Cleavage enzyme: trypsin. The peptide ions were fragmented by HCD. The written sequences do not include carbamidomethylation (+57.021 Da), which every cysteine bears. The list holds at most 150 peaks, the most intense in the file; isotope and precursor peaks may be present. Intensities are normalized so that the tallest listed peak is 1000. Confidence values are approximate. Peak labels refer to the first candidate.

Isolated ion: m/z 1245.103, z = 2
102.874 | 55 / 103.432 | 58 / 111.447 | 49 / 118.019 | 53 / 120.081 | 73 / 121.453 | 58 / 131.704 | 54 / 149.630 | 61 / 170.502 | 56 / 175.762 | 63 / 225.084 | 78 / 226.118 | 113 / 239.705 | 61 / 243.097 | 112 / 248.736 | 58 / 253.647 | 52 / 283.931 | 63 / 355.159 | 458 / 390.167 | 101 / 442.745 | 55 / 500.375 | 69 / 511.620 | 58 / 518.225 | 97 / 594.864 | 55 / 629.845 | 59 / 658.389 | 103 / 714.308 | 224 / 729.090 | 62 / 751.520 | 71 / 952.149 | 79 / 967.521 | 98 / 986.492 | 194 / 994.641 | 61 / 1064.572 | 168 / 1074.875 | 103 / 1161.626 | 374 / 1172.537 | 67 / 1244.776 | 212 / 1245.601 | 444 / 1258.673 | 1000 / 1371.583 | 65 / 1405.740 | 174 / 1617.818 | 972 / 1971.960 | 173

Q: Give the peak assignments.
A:
immonium F 120.081
b(2)-18 225.084
int. QP 226.118
b(2) 243.097
int. PQE 355.159
b(3) 390.167
b(4) 518.225
y(11)^2 629.845
y(5) 658.389
int. PQEPDF 714.308
y(8) 967.521
y(17)^2 986.492
y(9) 1064.572
y(10) 1161.626
y(11) 1258.673
y(12) 1405.740
y(14) 1617.818
y(17) 1971.960

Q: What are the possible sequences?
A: [+42.0106]-EAFQPQEPDFPPPPPDLEQLR - firm, 99%

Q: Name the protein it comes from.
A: Vinculin (VCL, P18206), residues 833 to 853.

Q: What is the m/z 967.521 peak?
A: That peak, m/z 967.521, is y(8): the last 8 residues (PPDLEQLR), charge 1+.